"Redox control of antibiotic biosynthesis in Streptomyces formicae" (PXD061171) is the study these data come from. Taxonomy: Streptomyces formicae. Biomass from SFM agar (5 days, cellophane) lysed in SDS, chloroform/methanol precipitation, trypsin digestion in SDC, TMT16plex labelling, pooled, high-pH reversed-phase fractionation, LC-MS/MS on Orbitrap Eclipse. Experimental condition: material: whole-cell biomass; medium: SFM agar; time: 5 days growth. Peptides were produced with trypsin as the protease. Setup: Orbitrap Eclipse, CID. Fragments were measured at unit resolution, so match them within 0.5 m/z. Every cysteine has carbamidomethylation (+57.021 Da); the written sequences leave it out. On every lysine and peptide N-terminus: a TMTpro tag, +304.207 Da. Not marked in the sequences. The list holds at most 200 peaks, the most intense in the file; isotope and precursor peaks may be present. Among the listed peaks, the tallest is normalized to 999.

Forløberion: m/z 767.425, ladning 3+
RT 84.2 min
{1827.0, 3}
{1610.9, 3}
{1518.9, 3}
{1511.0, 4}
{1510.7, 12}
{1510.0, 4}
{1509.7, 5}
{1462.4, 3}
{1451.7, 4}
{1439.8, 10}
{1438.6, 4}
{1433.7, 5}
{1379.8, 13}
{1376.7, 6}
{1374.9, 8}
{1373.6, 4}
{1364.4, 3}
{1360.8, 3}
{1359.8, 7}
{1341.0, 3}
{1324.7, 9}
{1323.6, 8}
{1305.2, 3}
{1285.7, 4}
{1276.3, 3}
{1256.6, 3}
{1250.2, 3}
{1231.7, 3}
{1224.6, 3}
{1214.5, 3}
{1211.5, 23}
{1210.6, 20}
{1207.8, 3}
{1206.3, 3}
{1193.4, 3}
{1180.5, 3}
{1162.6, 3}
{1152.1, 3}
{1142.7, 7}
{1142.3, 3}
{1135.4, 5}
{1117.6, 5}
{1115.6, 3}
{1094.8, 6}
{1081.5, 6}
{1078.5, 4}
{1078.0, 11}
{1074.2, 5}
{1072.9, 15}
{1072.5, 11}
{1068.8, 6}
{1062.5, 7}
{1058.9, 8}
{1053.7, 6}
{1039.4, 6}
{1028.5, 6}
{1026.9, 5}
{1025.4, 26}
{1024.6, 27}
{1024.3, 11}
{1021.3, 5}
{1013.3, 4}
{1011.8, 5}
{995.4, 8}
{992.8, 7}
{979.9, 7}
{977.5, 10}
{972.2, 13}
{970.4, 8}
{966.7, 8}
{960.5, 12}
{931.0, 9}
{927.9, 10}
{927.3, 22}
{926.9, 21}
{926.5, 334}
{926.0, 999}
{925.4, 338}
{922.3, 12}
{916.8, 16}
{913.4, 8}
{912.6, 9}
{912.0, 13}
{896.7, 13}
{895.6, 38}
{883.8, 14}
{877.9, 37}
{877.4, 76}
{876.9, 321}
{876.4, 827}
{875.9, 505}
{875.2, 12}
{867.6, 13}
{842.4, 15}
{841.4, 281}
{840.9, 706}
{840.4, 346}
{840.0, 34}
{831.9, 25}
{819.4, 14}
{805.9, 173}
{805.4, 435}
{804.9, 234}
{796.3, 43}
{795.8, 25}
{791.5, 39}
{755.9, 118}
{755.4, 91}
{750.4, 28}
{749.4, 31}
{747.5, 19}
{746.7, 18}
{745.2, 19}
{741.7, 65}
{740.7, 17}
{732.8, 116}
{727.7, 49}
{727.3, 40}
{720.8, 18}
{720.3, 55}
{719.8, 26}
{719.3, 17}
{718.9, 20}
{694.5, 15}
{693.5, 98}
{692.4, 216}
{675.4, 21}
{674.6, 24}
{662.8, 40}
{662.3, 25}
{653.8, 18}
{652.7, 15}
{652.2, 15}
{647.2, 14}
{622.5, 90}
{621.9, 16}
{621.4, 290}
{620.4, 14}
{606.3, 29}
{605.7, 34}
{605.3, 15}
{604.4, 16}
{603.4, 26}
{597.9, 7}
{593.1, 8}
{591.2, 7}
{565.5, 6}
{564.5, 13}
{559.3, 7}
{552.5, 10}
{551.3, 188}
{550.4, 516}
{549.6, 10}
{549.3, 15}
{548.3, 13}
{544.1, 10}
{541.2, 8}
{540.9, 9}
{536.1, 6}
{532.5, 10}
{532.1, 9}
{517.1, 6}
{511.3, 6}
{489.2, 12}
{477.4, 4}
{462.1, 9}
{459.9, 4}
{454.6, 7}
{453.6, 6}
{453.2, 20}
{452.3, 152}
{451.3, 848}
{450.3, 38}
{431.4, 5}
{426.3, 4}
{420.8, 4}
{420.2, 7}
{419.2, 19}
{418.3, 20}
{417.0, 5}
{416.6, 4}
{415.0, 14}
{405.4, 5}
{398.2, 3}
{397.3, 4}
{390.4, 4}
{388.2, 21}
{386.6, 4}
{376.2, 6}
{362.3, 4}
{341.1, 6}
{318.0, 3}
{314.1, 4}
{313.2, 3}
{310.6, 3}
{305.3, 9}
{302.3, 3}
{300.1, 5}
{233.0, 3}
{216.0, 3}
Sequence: LADAGYEGELDAVAAVK - 99%
Chemical formula: C90[13C]14H168N20[15N]4O33
Theoretical neutral mass: 2299.2557 Da
Backbone bonds with an ion: 11 of 16
Protein match: Uncharacterized protein (KY5_4916c, A0A291QEM2)
Residues: 74-90
Precursor neutral mass: 2299.253 Da
Order not fixed by the main ion series: A2-Y6, G8-E9
Assigned peaks:
418.3  b1
451.3  y1
452.3  y1 isotope
550.4  y2
551.3  y2 isotope
603.4  y3-H2O
605.7  b9 2+
621.4  y3
662.3  b10 2+
692.4  y4
693.5  y4 isotope
719.8  b11 2+
755.9  b12 2+
791.5  y5
795.8  b13-H2O 2+
805.4  b13 2+
840.0  y14-H2O 2+
840.9  b14 2+
876.4  b15 2+
895.6  b6
896.7  b6 isotope
926.0  b16 2+
1024.6  b7